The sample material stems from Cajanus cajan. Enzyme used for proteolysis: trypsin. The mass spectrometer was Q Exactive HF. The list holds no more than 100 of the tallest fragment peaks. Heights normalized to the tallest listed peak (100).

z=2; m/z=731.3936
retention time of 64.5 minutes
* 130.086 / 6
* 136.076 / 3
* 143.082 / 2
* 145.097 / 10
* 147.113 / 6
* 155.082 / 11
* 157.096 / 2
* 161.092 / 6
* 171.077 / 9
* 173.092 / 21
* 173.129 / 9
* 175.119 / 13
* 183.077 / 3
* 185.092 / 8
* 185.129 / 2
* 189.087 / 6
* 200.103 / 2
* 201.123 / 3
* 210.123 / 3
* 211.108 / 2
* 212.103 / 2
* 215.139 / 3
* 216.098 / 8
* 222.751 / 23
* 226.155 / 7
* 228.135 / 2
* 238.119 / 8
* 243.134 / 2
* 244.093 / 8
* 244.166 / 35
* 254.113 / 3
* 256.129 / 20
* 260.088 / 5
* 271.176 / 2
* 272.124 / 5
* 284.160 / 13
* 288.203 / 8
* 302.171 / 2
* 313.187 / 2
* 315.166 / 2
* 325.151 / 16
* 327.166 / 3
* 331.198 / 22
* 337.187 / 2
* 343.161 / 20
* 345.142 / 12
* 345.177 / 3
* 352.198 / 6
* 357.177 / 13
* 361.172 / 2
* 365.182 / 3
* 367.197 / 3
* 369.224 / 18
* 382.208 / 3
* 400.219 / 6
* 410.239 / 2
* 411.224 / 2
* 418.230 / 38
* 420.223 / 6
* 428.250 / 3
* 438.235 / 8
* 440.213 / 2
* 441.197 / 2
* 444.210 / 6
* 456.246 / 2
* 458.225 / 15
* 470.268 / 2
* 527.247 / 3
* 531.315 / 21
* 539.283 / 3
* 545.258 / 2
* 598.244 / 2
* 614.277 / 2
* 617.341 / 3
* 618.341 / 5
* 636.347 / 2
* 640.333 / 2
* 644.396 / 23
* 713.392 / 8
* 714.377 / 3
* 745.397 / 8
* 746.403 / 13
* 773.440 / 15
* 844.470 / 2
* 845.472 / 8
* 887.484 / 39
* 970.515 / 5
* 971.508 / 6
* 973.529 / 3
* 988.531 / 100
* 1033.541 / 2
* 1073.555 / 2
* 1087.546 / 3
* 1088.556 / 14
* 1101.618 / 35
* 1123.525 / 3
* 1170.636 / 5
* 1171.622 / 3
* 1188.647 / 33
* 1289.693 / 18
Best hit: ATTSLTNELISSPK
P(correct): 0.99
Elemental formula: C62H108N16O24
Theoretical neutral mass: 1460.7722 Da
Precursor mass error: +0.3 ppm
Share of listed intensity explained: 71%
Backbone bonds with an ion: 12 of 13
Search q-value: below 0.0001
Protein: Phosphoglycerate mutase gpmB (KK1_017482, A0A151T785)
Neutral mass: 1460.773 Da
Residues the ladder does not order: A1-T2
Fragment matches: 147.113 -> y1; 244.166 -> y2; 331.198 -> y3; 418.230 -> y4; 531.315 -> y5; 644.396 -> y6; 773.440 -> y7; 887.484 -> y8; 988.531 -> y9; 1101.618 -> y10; 1188.647 -> y11; 1289.693 -> y12; 173.092 -> b2; 361.172 -> b4; 130.086 -> y1-NH3; 226.155 -> y2-H2O; 313.187 -> y3-H2O; 400.219 -> y4-H2O; 970.515 -> y9-H2O; 971.508 -> y9-NH3; 1170.636 -> y11-H2O; 1171.622 -> y11-NH3; 636.347 -> y12-H2O(2+); 155.082 -> b2-H2O; 256.129 -> b3-H2O; 343.161 -> b4-H2O; 456.246 -> b5-H2O; 145.097 -> a2; 157.096 -> internal-SP-CO; 161.092 -> internal-TS-CO; 171.077 -> internal-TS-H2O; 173.129 -> internal-SL-CO; 185.092 -> internal-SP; 189.087 -> internal-TS; 201.123 -> internal-SL; 215.139 -> internal-LT; 216.098 -> internal-TN; 243.134 -> internal-EL; 244.093 -> internal-NE; 254.113 -> internal-SSP-H2O; 272.124 -> internal-SSP; 284.160 -> internal-TSL-H2O; 302.171 -> internal-TSL; 345.142 -> internal-TNE; 357.177 -> internal-NEL; 458.225 -> internal-LTNE